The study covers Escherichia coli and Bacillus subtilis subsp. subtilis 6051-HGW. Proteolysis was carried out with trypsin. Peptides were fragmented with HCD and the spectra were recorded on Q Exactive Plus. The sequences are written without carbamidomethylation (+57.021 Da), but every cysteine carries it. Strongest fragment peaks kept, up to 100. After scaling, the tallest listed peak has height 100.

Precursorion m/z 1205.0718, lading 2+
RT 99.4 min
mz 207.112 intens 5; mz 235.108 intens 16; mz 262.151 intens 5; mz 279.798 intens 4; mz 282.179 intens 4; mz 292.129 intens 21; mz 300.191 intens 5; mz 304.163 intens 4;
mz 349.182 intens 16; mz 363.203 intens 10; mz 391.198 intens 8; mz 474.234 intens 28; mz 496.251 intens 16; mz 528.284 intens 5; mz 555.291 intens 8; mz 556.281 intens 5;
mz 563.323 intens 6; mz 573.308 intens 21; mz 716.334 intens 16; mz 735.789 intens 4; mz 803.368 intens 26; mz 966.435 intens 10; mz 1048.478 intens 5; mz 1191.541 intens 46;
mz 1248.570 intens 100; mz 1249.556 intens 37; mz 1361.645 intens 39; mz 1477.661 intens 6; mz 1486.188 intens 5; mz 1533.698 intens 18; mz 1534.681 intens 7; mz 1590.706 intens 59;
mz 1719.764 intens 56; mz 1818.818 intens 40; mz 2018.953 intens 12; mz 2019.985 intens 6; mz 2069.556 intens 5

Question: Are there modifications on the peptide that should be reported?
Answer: Negative.

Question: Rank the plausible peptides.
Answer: SFGVSIVEGGDIGPQYSGYFSSR
Match confidence: near certain
Could also be: none found

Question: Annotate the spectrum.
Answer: 1248.570 [y11]; 1590.706 [y15]; 1719.764 [y16]; 1191.541 [y10]; 1818.818 [y17]; 1361.645 [y12]; 803.368 [y7]; 573.308 [b6-H2O]; 292.129 [b3]; 1533.698 [y14]; 496.251 [y4]; 716.334 [y6]; 235.108 [b2]; 349.182 [y3]; 2018.953 [y19]; 966.435 [y8]; 363.203 [a4]; 391.198 [b4]; 207.112 [a2]; 262.151 [y2]; 300.191 [internal VSI]; 282.179 [internal VSI-H2O]; 304.163 [internal FGV]

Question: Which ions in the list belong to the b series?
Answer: b2, b3 and b4.

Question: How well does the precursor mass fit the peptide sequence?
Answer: Referenced to the computed m/z of 1205.0715, the error is +0.2 ppm.

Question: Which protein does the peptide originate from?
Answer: Cell wall-binding protein YqgA (yqgA, P54484, Bacillus subtilis), residues 77 to 99.

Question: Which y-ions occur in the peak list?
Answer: y2, y3, y4, y6, y7, y8, y10, y11, y12, y14, y15, y16, y17 and y19.